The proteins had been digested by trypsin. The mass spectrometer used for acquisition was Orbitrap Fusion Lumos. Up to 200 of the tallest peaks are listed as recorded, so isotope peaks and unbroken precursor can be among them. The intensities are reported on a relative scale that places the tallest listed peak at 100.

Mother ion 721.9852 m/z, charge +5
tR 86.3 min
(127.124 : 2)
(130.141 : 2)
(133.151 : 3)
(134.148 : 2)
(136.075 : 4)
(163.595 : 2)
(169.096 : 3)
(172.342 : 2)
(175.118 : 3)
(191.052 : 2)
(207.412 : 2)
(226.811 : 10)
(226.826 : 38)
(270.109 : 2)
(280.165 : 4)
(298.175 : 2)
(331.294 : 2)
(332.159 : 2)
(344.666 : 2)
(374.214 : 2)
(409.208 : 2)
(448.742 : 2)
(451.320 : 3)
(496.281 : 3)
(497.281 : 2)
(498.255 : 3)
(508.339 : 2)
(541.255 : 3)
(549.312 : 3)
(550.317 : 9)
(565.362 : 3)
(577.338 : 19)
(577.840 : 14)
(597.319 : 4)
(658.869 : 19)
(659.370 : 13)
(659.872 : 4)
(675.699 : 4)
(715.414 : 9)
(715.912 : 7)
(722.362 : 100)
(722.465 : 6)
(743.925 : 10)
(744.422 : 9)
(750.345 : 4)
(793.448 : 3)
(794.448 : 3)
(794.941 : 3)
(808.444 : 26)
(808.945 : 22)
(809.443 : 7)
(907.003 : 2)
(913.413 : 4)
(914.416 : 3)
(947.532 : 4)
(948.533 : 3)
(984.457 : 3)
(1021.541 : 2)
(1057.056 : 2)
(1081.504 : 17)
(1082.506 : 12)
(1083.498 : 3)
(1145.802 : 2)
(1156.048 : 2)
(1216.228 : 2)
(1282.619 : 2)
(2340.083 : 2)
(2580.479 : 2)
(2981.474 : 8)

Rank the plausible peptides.
(+304.21)-K(+304.21)TAEDYLGEPVTEAVITVPAYFNDAQR
Confidence: 99%
Next best: none

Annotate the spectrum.
175.12,y1
374.21,y3
750.35,y6
913.41,y7
984.46,y8
1081.50,y9
541.26,y9^2+
577.34,b5^2+
658.87,b6^2+
715.41,b7^2+
743.93,b8^2+
808.44,b9^2+
1021.54,b13^2+
1057.06,b14^2+
169.10,internal PA
280.17,internal PVT-18
298.18,internal PVT
332.16,internal PAY
498.26,internal PVTEA
597.32,internal PVTEAV
136.08,immonium Y
127.12,reporter ion
130.14,reporter ion
133.15,reporter ion
134.15,reporter ion
577.84,b5^2+ iso1
659.37,b6^2+ iso1
659.87,b6^2+ iso2
715.91,b7^2+ iso1
744.42,b8^2+ iso1
808.95,b9^2+ iso1
809.44,b9^2+ iso2
914.42,y7 iso1
1082.51,y9 iso1